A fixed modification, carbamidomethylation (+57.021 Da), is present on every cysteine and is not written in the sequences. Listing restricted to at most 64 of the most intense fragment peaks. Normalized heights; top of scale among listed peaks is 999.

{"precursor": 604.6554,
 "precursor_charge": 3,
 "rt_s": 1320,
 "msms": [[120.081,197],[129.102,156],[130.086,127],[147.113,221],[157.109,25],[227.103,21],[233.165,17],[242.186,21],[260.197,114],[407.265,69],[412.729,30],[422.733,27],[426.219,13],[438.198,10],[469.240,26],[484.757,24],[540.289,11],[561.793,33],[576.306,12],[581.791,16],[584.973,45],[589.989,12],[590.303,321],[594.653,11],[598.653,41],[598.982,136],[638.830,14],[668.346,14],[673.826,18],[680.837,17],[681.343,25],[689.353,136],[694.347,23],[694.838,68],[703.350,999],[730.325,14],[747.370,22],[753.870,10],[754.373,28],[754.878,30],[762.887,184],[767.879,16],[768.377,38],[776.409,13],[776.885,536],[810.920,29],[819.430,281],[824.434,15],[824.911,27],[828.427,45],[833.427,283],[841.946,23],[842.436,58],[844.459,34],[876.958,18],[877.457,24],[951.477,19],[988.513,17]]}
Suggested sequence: RPNTAQRGSPGGPEFLK
Certainty: 99%
Alternatives: none in contention
Calculated mass: 1810.9438 Da
Precursor error: +0.3 ppm
Backbone bonds with an ion: 11 of 16
Neutral mass: 1810.944 Da
Stretches of unproven order: P2-A5, G8-S9, P10-G11
Marked peaks: {"y1": 147.113, "y2": 260.197, "y3": 407.265, "y8": 844.459, "y8^2+": 422.733, "y10": 988.513, "y16^2+": 828.427, "b5": 540.289, "b6": 668.346, "b7^2+": 412.729, "b9^2+": 484.757, "b11^2+": 561.793, "b12^2+": 590.303, "b13^2+": 638.830, "b14^2+": 703.350, "b15^2+": 776.885, "b16^2+": 833.427, "y1-H2O": 129.102, "y1-NH3": 130.086, "y2-H2O": 242.186, "y16-H2O^2+": 819.430, "b9-NH3": 951.477, "b12-NH3^2+": 581.791, "b14-H2O^2+": 694.347, "b14-NH3^2+": 694.838, "b15-H2O^2+": 767.879, "b15-NH3^2+": 768.377, "b16-NH3^2+": 824.911, "prec-H2O^3+": 598.653, "prec-NH3^3+": 598.982, "internal-PE": 227.103, "internal-PGGPE": 438.198, "imm F": 120.081}

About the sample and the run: Recorded for this sample: run type: standard. The experiment used HCD for fragmentation. Material: synthetic peptides.